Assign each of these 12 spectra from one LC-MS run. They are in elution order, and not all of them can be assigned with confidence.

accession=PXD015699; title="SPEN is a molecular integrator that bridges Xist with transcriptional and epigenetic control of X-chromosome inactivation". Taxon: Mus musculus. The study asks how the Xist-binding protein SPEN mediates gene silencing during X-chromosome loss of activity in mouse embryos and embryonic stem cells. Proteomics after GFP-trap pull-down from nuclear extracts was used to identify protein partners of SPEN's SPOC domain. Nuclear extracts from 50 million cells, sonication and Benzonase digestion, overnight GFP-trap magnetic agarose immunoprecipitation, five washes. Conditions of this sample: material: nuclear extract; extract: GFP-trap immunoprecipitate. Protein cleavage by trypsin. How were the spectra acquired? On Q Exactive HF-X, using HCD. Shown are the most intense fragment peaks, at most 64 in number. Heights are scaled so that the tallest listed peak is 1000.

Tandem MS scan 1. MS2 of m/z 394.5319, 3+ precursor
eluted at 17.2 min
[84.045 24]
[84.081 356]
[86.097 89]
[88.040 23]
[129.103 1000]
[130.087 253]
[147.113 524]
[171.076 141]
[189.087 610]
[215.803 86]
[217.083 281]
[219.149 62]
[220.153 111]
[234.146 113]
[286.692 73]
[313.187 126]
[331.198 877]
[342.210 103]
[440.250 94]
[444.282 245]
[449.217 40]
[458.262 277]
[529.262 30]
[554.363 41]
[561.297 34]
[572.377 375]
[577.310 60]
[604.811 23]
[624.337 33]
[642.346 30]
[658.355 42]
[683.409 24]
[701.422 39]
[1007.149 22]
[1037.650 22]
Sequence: not identified
A peptide near this m/z would explain some peaks: SEKIPSK (2+, m/z 394.73): y1 147.113, b2 217.083, y2 234.146, y3 331.198, y4 444.282, b4 458.262, y5 572.377, b6 642.346, y6 701.422

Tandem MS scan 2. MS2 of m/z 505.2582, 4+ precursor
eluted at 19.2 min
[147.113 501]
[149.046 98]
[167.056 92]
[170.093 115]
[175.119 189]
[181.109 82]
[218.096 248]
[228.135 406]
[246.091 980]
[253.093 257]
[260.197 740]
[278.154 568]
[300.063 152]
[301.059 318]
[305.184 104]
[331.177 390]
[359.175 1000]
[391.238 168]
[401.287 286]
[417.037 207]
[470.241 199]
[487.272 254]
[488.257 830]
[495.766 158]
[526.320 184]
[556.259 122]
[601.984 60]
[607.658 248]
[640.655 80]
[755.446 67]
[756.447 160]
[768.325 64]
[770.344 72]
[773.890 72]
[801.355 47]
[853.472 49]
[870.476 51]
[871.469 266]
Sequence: no peptide assigned

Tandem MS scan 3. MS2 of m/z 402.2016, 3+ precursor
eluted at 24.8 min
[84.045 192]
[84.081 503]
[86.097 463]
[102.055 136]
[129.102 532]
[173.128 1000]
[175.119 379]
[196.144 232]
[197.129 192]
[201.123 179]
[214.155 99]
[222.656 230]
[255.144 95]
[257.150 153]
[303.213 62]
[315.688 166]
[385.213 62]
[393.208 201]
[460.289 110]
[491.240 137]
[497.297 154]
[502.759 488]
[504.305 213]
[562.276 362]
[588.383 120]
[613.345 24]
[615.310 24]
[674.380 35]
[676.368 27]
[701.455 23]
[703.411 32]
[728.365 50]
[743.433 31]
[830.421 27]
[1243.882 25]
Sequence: unassigned

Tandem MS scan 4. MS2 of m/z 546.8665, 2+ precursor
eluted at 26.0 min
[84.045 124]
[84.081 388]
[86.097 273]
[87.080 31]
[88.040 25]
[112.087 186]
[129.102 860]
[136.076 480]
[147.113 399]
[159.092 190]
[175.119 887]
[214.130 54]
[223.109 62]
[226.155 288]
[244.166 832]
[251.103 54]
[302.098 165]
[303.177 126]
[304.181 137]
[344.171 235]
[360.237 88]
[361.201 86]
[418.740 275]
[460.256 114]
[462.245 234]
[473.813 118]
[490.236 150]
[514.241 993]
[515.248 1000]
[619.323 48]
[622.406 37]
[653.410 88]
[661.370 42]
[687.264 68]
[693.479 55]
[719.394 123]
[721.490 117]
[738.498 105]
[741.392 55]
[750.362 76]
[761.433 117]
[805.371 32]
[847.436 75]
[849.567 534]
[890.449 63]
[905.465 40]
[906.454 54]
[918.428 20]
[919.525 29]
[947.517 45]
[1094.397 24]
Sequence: unknown

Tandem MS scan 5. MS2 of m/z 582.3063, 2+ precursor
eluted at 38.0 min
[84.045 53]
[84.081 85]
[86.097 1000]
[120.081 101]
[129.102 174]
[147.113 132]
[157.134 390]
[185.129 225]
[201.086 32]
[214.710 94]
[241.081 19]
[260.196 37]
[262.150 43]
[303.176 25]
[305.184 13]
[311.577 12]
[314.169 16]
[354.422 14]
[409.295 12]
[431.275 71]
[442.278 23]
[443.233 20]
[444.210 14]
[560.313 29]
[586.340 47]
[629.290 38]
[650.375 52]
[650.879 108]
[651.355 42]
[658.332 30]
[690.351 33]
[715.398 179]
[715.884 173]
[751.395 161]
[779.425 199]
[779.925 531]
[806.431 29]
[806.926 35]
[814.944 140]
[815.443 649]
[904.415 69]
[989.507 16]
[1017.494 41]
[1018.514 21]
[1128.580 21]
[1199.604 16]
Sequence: ELRDDQFLK, speculative, 35%
Marked peaks:
  84.045 Imm-E-H2O
  84.081 Imm-K-NH3
  86.097 Imm-L/I
  120.081 Imm-F
  129.102 y1-H2O
  147.113 y1
  260.196 y2
  629.290 b5
  904.415 b7
  989.507 a8
  1017.494 b8

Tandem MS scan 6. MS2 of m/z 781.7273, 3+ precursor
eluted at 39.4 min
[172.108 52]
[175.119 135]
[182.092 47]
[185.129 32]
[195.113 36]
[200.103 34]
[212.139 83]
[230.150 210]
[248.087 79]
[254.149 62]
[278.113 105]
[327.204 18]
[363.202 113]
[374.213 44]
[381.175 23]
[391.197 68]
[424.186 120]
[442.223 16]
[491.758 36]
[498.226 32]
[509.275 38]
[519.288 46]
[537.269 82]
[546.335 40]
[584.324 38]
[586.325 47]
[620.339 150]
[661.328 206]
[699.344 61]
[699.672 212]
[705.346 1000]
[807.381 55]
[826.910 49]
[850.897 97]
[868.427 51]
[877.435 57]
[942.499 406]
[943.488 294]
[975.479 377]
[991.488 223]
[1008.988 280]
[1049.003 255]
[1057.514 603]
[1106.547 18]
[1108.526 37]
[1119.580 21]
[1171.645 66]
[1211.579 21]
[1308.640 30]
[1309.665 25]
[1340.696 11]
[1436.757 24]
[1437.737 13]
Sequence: TKPPGEEREAEISLKESTLDN, tentative, 60%
Marked peaks:
  212.139 b2-H2O
  230.150 b2
  248.087 y2
  327.204 b3
  381.175 internal-PPGE
  705.346 y19+++
  1008.988 y18++
  1049.003 y19-NH3++
  1057.514 y19++
  1119.580 y10
Apparently also in the isolation window: YGGLKTPTQLEGAAR (2+, m/z 781.42): y1 175.119, b3 278.113, y4 374.213, b4 391.197, b5 519.288, b6 620.339, y9 942.499, y11 1171.645

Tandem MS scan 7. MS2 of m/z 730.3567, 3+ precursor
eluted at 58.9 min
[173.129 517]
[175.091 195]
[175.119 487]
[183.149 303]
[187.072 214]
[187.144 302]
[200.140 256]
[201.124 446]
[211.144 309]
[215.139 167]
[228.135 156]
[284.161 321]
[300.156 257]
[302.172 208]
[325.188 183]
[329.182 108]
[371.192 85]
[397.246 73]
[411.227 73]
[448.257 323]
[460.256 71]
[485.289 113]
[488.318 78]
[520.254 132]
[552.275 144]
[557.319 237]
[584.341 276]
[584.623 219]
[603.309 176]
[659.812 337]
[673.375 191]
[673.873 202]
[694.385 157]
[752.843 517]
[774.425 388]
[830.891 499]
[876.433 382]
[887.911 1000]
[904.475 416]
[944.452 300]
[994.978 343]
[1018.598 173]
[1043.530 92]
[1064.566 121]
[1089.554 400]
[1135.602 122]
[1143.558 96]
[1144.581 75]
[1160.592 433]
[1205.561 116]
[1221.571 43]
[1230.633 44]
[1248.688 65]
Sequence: SLTINGVADENALAEECQRR, good, 90%
Modifications: none
Elemental formula: C88H149N29O34S
Calculated monoisotopic mass: 2188.0542 Da
Precursor mass error: -2.7 ppm
Matched intensity: 41%
From protein: DnaJ homolog subfamily B member 6 (Dnajb6, O54946)
Location: 227-246
Marked peaks:
  173.129 a2
  175.119 y1
  201.124 b2
  228.135 internal-GVA
  284.161 b3-H2O
  302.172 b3
  329.182 internal-TIN
  397.246 b4-H2O
  659.812 y11++
  752.843 y13++
  830.891 y15++
  887.911 y16++
  944.452 y17++
  994.978 y18++

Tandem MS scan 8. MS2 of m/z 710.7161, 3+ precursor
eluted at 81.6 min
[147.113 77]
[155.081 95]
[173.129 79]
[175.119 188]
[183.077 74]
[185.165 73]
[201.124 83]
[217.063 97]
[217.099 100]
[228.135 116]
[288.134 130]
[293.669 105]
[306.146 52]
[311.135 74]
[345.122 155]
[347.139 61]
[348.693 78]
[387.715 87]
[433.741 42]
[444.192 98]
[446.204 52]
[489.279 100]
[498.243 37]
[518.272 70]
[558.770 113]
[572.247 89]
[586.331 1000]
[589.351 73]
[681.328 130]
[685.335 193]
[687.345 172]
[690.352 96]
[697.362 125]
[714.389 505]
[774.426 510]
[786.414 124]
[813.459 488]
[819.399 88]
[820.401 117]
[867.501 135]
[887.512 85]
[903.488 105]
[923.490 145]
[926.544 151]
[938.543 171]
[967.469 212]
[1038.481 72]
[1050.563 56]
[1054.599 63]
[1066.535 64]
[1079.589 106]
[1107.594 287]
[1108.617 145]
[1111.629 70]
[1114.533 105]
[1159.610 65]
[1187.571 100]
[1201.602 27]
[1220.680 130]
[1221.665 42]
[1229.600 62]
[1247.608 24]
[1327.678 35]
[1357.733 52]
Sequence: unknown

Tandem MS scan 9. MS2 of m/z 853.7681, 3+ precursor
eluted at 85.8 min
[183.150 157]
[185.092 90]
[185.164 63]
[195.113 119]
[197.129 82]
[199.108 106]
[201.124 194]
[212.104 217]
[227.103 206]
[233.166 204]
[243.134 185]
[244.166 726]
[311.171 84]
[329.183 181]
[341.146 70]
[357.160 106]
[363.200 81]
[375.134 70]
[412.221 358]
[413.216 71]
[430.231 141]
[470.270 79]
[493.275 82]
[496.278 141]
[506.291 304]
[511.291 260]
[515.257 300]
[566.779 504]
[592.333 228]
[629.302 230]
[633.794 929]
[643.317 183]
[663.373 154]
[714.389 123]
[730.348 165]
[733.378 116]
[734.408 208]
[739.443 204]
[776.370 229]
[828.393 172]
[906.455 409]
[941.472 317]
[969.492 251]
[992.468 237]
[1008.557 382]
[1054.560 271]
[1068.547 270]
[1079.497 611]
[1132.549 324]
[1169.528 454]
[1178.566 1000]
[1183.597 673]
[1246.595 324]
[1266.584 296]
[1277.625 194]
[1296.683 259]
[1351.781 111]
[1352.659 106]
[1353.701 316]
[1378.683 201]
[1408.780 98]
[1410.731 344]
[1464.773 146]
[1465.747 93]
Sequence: no peptide assigned
A peptide near this m/z would explain some peaks: SIQTVVSCLFNPENR (2+, m/z 853.93): b2 201.124, b3 329.183, b4 430.231, y4 515.257, y5 629.302, y6 776.370, y8 992.468, y9 1079.497, y10 1178.566, y11 1277.625, y12 1378.683

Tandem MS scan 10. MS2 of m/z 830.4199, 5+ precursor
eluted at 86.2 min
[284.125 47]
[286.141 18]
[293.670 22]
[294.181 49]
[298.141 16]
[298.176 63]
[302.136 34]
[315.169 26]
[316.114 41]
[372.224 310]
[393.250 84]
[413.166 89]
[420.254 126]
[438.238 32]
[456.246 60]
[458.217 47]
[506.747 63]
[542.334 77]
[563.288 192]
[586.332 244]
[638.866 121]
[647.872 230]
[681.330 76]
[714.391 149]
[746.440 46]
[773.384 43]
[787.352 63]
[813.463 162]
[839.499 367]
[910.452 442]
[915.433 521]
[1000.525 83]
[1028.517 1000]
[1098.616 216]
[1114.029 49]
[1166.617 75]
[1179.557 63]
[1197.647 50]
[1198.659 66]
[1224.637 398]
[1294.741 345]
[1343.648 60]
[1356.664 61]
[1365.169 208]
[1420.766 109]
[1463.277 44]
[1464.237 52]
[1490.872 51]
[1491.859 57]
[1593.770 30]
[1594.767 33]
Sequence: unknown

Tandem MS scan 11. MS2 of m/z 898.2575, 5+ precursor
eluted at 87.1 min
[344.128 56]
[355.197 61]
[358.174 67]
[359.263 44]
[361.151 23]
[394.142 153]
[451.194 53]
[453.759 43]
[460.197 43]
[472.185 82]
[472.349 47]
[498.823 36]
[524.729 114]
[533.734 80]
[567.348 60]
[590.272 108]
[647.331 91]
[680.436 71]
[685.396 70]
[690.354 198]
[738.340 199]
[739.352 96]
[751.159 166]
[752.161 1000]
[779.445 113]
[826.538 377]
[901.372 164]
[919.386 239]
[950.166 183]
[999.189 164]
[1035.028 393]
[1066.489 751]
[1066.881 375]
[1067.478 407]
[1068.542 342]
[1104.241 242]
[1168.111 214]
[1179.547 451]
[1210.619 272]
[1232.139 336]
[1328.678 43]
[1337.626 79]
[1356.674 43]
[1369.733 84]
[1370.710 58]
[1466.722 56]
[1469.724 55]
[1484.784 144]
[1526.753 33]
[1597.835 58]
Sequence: no reliable match

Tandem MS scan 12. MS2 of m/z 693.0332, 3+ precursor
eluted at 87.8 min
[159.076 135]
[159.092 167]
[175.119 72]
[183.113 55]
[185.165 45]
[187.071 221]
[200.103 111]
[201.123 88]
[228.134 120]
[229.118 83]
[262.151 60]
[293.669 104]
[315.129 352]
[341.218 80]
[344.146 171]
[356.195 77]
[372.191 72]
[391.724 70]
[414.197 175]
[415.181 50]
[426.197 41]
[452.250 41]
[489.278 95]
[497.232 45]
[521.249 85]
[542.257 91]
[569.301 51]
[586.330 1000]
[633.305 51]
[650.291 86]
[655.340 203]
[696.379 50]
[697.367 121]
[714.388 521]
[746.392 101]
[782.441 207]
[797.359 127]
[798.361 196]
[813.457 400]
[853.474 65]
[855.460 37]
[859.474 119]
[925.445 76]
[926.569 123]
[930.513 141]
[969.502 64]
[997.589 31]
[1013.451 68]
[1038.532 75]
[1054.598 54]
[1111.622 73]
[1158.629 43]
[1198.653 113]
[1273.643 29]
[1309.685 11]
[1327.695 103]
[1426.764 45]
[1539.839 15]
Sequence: not identified